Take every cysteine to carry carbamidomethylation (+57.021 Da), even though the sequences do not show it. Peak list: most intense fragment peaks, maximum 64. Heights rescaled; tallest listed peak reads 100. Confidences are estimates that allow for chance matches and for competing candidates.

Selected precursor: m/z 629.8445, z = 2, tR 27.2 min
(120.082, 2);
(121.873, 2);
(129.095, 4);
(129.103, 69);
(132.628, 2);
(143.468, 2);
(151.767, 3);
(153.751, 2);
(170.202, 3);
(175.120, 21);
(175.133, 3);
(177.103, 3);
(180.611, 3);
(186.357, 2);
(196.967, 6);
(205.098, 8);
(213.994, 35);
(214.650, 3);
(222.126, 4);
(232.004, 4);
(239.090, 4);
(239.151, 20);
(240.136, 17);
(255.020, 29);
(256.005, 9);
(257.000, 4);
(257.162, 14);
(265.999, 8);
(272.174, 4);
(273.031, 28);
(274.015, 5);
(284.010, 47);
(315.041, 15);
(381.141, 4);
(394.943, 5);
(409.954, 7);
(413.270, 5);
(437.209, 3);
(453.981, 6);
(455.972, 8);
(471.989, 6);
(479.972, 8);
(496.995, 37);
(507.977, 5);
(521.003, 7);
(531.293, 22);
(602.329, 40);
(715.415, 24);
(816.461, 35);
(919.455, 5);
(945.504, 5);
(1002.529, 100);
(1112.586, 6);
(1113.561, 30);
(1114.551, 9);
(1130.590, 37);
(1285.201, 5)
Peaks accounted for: y1 = 175.120; y4 = 531.293; y5 = 602.329; y6 = 715.415; y7 = 816.461; y8 = 945.504; y9 = 1002.529; y10 = 1130.590; b2 = 257.162; y10-H2O = 1112.586; y10-NH3 = 1113.561; b2-H2O = 239.151; b2-NH3 = 240.136
Possible peptides:
#1 KQGETLALNER (prob. 99%)
Modified residues: none; Precursor mass error: +5.3 ppm; Bonds covered: 8 of 10; Precursor neutral mass: 1257.674 Da; Order taken from the database: L8-E10

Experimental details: Taxon: Homo sapiens. The peptide ions were fragmented by HCD.